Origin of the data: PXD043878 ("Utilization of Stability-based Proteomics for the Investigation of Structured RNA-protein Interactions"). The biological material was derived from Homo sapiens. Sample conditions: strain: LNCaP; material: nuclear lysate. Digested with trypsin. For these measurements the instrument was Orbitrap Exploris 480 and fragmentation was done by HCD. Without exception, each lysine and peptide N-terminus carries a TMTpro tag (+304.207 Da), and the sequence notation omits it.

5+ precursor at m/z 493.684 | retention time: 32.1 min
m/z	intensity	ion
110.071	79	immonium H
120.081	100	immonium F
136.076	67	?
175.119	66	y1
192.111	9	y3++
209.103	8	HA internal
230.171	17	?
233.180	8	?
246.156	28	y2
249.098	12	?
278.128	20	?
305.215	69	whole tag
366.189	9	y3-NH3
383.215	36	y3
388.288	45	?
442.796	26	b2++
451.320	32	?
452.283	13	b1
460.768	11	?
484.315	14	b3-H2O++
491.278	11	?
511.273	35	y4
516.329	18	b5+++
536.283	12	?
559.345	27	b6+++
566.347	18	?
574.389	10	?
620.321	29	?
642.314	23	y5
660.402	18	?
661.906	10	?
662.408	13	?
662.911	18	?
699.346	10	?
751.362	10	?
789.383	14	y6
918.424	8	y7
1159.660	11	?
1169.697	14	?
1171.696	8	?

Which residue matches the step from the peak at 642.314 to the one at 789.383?
gap=147.069; residue=phenylalanine (F); residue mass=147.068

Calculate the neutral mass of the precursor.
2463.384 Da, from (m/z − 1.00728) × 5.

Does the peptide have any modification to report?
No, nothing to report.

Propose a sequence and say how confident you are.
FKTEKEFMQHAR, probability 99%

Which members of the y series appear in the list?
y1, y2, y3, y4, y5, y6 and y7.

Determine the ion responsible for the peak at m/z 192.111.
mz=192.111; ion=y3++; description=the last 3 residues (HAR), charge 2+

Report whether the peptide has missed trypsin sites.
2; cleavage was missed after K2 and K5.